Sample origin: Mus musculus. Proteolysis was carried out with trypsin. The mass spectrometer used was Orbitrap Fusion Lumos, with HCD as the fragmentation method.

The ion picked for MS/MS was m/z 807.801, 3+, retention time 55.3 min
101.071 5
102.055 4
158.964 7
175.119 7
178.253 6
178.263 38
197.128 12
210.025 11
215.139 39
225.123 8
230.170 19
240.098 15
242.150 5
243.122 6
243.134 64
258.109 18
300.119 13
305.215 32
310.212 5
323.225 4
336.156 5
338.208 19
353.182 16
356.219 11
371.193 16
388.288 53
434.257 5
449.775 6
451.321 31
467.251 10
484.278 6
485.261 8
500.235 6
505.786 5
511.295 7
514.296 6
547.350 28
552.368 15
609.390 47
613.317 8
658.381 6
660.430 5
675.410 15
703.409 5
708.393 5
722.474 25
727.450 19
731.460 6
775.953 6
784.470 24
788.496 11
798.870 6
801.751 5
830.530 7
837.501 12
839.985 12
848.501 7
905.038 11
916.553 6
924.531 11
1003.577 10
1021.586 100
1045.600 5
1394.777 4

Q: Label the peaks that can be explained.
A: 101.071 = immonium Q, 102.055 = a1, 215.139 = a2, 225.123 = b2-H2O, 240.098 = int EQ-H2O, 242.150 = int QL, 243.134 = b2, 258.109 = int EQ, 300.119 = int PSD, 305.215 = whole tag, 338.208 = b3-H2O, 353.182 = int IEQ-H2O, 356.219 = b3, 371.193 = int IEQ, 451.321 = y1, 467.251 = b4-H2O, 484.278 = int LIEQ, 485.261 = b4, 511.295 = y7++, 547.350 = int NK(+304.21), 552.368 = y2, 609.390 = y3, 613.317 = b5, 675.410 = int QNK(+304.21), 708.393 = b6-H2O, 722.474 = y4, 727.450 = y8++, 775.953 = y9-NH3++, 784.470 = y9++, 788.496 = int LQNK(+304.21), 837.501 = y5, 839.985 = y10-NH3++, 848.501 = y10++, 905.038 = y11++, 924.531 = y6, 1003.577 = y7-H2O, 1021.586 = y7

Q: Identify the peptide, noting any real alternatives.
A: ELIEQLQNK(+304.21)PSDLGTK(+304.21)
Match confidence: 0.99